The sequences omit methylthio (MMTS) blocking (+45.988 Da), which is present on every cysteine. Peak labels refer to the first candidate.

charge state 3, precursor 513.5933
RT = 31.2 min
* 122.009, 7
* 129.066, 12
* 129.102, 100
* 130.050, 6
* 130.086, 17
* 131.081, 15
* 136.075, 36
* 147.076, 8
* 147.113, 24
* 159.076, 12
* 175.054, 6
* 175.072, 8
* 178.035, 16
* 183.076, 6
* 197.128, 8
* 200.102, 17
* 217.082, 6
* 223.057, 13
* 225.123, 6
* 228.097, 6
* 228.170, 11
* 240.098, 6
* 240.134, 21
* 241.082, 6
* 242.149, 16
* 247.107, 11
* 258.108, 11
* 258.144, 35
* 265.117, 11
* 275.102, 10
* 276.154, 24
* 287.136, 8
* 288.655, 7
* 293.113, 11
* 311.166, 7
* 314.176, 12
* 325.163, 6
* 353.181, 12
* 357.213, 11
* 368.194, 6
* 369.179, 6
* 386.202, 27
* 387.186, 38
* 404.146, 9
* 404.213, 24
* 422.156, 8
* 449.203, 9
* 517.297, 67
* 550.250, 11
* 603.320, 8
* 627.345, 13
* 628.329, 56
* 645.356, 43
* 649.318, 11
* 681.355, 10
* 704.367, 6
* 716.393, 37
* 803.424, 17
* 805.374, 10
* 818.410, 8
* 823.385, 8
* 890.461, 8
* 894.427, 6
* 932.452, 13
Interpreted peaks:
129.102,y1-H2O
130.086,y1-NH3
131.081,int SA-CO
136.075,immonium Y
147.076,int SS-CO
147.113,y1
159.076,int SA
175.072,int SS
200.102,int AQ
217.082,int ES
228.170,b2
240.098,int QE-H2O
242.149,int QL
258.108,int QE
258.144,y2-H2O
265.117,int EY-CO
275.102,int EY-H2O
276.154,y2
287.136,int SAQ
293.113,int EY
314.176,y5-H2O++
325.163,b5++
357.213,b3
386.202,y3-H2O
387.186,y3-NH3
404.146,int EYE-H2O
404.213,y3
422.156,int EYE
517.297,y4
550.250,int KEYE
627.345,y5-H2O
628.329,y5-NH3
645.356,y5
649.318,b5
716.393,y6
803.424,y7
805.374,b7-H2O
823.385,b7
890.461,y8
894.427,b8
Candidate: VKEYESSAQLQEK, almost certain, 99%
Precursor mass error: -2.8 ppm
Explained intensity: 79%
Bonds covered: 10 of 12
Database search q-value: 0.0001
Measured neutral mass: 1537.758 Da
Order not shown by the fragments: V1-K2, Y4-E5

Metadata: Source species: Marchantia polymorpha. The proteins were cleaved with trypsin. The instrument in this experiment was Orbitrap Exploris 480; ions were fragmented by HCD.